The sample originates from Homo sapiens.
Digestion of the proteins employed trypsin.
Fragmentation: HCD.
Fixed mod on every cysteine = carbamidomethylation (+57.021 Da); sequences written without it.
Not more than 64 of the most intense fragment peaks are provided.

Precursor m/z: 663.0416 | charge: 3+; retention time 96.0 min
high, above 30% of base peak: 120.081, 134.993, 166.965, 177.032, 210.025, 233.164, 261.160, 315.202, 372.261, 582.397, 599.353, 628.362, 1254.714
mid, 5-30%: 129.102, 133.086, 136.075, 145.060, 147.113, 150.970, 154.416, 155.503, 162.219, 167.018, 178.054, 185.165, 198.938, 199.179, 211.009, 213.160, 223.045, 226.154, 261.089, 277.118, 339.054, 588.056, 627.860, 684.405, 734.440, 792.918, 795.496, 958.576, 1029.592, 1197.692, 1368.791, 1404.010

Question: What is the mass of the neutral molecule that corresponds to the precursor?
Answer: The neutral mass is 1986.103 Da, from (m/z − 1.00728) × 3.

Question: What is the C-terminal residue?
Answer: K (lysine).

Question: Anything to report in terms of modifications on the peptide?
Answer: No modification to report.

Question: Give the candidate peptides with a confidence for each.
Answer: LFEMVLGPAAYNVPLPKK (99%)

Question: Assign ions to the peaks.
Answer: 120.081 [immonium F] | 129.102 [y1-H2O] | 136.075 [immonium Y] | 147.113 [y1] | 185.165 [int. VL-CO] | 213.160 [int. VL] | 226.154 [int. PK] | 233.164 [a2] | 261.089 [int. EM] | 261.160 [b2] | 277.118 [int. FE] | 372.261 [y3] | 582.397 [y5] | 599.353 [y11++] | 627.860 [y12++] | 684.405 [y13++] | 795.496 [y7] | 958.576 [y8] | 1029.592 [y9] | 1197.692 [y11] | 1254.714 [y12]

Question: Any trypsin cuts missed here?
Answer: Total missed: 1 (after K17).

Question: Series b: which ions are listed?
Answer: b2.